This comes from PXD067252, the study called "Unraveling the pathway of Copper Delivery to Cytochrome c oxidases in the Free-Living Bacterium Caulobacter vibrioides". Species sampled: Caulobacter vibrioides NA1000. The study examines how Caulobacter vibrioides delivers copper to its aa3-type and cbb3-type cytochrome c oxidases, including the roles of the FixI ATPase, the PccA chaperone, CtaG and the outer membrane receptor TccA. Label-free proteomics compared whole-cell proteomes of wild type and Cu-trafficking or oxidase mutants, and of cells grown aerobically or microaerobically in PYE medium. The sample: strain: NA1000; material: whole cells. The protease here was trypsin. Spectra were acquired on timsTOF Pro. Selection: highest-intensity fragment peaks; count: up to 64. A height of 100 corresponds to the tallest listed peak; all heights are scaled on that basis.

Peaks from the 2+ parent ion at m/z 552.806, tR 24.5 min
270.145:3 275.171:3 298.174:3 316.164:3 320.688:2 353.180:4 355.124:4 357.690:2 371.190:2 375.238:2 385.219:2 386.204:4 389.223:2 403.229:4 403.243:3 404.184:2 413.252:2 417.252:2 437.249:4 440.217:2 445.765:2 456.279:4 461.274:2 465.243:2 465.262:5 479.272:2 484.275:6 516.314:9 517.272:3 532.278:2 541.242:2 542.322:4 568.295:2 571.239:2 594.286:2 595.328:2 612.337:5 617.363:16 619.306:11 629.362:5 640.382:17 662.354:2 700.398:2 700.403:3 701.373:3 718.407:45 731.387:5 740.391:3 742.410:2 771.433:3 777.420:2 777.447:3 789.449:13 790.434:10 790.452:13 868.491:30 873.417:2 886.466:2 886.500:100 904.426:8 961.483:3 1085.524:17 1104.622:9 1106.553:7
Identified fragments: y8 (886.500), y6 (718.407), y8-18 (868.491), y5 (617.363), y7 isotope (790.452), y7 (789.449), y4 (516.314), int. PATTL (484.275), int. PATTLQ (612.337), y3-17 (386.204), y3 (403.229), y7-18 (771.433), y6-17 (701.373), int. PAT (270.145), y2 (275.171), b3 (316.164), y9^2+ (479.272), y3-18 (385.219), int. PATT (371.190), y6-18 (700.398)
Suggested sequence: FAPATTLQQK
Conf.: almost certain, 99%
Theoretical neutral mass: 1103.5975 Da | Cleavages seen: 8 of 9 | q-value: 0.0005 | Protein: TonB-dependent receptor (CCNA_02048, A0A0H3C9P0) | Species: Caulobacter vibrioides | Neutral mass: 1103.597 Da